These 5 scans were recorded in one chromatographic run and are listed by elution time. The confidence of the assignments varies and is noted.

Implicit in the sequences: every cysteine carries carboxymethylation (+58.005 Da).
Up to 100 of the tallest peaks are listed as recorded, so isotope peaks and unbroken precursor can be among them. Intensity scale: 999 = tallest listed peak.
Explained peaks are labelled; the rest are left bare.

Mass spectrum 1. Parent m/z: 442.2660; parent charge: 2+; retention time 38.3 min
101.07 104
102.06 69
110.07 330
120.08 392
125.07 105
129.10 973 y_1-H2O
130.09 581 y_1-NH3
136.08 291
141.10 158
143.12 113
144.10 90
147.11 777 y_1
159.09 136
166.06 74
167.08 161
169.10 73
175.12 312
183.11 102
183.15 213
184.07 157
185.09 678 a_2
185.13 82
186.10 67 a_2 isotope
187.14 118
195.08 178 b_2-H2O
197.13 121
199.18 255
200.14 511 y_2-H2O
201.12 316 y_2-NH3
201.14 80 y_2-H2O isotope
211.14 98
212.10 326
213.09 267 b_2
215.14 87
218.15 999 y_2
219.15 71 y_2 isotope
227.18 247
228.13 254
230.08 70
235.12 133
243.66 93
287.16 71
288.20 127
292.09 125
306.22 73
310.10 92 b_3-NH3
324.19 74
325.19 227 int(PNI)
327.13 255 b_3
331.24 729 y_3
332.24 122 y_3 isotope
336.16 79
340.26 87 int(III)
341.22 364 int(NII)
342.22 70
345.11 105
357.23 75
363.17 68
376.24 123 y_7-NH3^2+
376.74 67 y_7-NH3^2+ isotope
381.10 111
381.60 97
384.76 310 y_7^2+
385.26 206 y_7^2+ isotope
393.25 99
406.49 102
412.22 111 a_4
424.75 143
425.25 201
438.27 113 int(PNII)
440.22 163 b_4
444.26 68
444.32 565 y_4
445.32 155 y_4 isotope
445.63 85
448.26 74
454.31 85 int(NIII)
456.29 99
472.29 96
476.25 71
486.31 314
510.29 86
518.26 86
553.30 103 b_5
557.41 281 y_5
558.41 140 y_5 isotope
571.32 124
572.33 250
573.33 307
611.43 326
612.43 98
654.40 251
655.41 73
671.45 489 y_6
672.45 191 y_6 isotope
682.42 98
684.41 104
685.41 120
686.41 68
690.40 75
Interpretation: DPNIIIAK, probability 99%
Elemental formula: C40H70N10O12; Matched intensity: 53%; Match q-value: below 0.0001; Stretches of unproven order: none

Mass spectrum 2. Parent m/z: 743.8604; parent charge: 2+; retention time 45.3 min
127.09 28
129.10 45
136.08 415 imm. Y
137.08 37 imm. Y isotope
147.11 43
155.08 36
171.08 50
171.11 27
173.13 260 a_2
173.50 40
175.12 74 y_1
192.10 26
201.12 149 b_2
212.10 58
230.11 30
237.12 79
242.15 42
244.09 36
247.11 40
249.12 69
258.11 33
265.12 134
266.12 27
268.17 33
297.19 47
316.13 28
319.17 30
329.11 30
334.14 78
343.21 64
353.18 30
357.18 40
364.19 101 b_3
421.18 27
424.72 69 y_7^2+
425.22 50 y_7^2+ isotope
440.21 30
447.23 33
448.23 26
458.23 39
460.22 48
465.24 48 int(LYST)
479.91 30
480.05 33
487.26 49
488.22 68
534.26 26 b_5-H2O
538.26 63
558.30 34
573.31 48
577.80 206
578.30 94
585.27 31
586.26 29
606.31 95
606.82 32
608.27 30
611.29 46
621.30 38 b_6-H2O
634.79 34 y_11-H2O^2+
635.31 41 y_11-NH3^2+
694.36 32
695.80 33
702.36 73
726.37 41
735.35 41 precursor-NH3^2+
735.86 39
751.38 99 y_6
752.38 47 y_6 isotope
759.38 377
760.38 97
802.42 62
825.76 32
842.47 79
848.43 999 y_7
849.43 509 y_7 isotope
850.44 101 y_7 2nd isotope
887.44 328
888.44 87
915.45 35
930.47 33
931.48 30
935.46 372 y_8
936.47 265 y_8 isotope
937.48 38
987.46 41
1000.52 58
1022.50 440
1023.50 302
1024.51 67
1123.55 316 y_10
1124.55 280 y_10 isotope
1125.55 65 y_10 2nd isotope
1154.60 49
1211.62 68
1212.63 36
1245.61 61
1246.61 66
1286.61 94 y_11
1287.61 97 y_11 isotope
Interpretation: SLYSTSPRGTMMR, probability 80%; SLYTSSPRGTMMR, probability 15%
Two adjacent residues could be the other way round.

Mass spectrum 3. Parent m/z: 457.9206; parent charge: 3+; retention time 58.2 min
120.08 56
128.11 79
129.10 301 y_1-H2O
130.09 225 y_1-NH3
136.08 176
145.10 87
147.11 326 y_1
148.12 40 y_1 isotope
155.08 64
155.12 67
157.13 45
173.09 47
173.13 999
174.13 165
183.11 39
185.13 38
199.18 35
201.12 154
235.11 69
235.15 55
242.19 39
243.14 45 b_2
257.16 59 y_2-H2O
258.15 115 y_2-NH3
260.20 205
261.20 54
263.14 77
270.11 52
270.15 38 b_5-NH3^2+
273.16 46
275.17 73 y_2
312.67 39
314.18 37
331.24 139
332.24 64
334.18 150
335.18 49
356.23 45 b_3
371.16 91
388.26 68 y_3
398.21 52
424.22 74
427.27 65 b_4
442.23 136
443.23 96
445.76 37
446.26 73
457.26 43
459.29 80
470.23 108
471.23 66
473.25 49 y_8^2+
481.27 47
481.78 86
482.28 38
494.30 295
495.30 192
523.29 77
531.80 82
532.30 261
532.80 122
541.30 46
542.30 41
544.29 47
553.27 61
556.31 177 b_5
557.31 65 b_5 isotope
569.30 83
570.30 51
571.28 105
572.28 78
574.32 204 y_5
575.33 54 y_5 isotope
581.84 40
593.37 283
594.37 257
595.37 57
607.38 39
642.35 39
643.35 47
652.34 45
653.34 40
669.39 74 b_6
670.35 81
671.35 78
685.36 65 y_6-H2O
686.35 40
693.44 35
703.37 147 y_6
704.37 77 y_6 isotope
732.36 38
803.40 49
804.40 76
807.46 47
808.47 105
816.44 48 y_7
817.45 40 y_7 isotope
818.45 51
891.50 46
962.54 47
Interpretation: NKLAELEDALQK, probability 99%
Elemental formula: C59H102N16O21; Matched intensity: 25%; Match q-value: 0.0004; Stretches of unproven order: N1-K2, D8-A9

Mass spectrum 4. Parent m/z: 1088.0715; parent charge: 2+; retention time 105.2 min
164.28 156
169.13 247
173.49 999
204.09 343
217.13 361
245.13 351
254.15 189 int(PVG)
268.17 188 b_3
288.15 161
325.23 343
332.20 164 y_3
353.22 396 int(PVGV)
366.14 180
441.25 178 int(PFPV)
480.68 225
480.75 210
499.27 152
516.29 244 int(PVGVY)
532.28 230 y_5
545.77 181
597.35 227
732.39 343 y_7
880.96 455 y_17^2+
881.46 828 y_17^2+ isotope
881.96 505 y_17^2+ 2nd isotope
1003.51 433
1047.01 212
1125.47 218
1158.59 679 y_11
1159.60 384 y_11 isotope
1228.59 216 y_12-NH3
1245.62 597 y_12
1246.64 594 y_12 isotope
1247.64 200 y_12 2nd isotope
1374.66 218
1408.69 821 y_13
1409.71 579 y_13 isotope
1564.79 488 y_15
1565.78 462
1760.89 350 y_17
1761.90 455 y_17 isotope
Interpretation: GIPFPVGVYSPESISIAENAK, probability 90%
Elemental formula: C100H155N23O31; Matched intensity: 62%; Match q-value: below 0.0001; Taxon: Sus scrofa; Stretches of unproven order: G1-P3, P5-V6, G7-V8, P11-I14, S15-I16, A17-E18, N19-K21

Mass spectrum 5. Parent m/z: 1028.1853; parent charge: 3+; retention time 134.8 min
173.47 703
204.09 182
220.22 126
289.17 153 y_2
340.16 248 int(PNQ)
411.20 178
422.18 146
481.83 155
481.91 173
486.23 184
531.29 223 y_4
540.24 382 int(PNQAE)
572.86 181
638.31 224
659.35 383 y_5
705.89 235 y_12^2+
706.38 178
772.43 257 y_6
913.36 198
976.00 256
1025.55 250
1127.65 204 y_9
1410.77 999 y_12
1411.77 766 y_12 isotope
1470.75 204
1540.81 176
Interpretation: VMSEMLTELVPNQAEPADLELLQELNR, probability 60%; anything else, probability 40%

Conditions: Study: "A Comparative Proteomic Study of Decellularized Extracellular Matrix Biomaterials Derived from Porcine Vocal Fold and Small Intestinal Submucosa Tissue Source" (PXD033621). Taxonomy: Sus scrofa. Sample conditions: material: vocal fold; treatment: decellularized. Proteins were cut into peptides with trypsin. Mass spectrometer: Orbitrap Fusion.